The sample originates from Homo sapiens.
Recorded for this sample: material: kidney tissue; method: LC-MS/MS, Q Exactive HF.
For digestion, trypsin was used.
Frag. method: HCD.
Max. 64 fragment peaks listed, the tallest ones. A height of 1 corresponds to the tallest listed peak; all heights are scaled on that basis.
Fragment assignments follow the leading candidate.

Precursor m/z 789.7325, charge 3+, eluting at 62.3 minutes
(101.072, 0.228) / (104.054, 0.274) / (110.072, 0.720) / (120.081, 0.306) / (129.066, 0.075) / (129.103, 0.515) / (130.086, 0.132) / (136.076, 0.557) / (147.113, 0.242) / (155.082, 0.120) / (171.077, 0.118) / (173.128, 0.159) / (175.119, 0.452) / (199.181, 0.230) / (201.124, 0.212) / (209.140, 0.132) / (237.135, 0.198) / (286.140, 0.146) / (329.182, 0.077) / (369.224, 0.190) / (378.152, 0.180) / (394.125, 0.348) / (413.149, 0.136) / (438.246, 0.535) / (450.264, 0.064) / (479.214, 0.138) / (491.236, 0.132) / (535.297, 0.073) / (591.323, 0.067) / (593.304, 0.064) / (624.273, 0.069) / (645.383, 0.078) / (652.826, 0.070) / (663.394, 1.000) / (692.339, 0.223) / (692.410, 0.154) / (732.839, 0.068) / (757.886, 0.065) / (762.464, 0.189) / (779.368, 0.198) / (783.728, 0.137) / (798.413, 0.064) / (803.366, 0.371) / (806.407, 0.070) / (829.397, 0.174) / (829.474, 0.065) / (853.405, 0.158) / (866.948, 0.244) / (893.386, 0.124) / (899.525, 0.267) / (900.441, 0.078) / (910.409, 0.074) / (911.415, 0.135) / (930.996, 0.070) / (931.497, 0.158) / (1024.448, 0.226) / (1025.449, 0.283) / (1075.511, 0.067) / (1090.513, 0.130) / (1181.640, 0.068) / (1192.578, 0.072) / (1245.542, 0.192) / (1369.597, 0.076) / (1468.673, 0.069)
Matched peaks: y1 +K (147.11); y4 +PGH (438.25); y6 +PK (663.39); y7 +V (762.46); y8 +H (899.53); y8^2 (450.26); y15^2 (866.95); y16^2 +K (931.00); b3 +YDD (394.13); b7 (893.39); b11 (1369.60); b12 +V (1468.67); b13^2 +H (803.37); y1-18 (129.10); y1-17 (130.09); parent-18^3 (783.73); int PG (155.08); int VH-28 (209.14); int VH (237.14); imm. M (104.05); imm. H (110.07); imm. Y (136.08)
Proposed sequence: YDDLKEEMTLMVHVPKPGHK (almost certain)
Elemental formula: C105H167N27O31S2
Calculated monoisotopic mass: 2366.1763 Da
Bond coverage: 10 of 19
Source protein: Unconventional myosin-Va (MYO5A, Q9Y4I1)
Location: 1092-1111
Taxon: Homo sapiens
Observed mass: 2366.176 Da